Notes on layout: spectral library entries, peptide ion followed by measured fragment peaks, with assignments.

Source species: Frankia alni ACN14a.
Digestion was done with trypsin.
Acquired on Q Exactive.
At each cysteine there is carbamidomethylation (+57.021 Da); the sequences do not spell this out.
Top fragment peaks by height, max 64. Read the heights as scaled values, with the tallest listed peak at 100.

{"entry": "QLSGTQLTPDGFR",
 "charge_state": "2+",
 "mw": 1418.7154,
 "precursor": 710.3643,
 "x": [101.071, 110.072, 120.081, 129.065, 129.102, 130.065, 136.075, 141.065, 159.076, 159.091, 169.133, 175.119, 185.091, 185.164, 186.087, 196.145, 197.129, 213.086, 214.155, 224.139, 225.122, 228.096, 242.150, 329.180, 345.221, 379.209, 392.718, 452.212, 466.275, 469.237, 470.228, 487.261, 495.756, 552.356, 557.295, 580.272, 582.250, 591.288, 595.320, 687.374, 692.338, 701.359, 702.375, 763.334, 766.435, 766.926, 784.430, 805.419, 834.376, 854.409, 854.738, 855.460, 866.455, 884.448, 905.414, 916.450, 923.458, 933.475, 990.500, 1034.512, 1091.553, 1092.537, 1127.540, 1178.579],
 "intensity": [30, 69, 76, 15, 30, 14, 17, 11, 12, 49, 11, 68, 13, 18, 11, 29, 43, 15, 86, 18, 14, 14, 32, 13, 12, 80, 24, 28, 27, 13, 25, 41, 13, 30, 15, 18, 54, 90, 23, 21, 85, 60, 15, 13, 26, 16, 94, 57, 14, 11, 13, 18, 13, 13, 11, 13, 12, 28, 17, 15, 32, 14, 27, 100],
 "label": ["a1", "", "Imm-F", "", "", "", "", "int(GT-H2O)", "int(GT)", "", "", "y1", "int(PD-CO)", "", "", "", "", "int(PD)", "a2", "b2-H2O", "b2-NH3", "", "b2", "b3", "", "y3", "", "", "", "b5-H2O", "b5-NH3", "", "", "", "", "", "", "y5", "", "", "y6", "parent-H2O^2+", "", "", "", "", "", "y7", "", "", "", "", "", "", "", "y8-NH3", "", "y8", "", "", "y10", "", "", "y11"]}
Reliability: 99%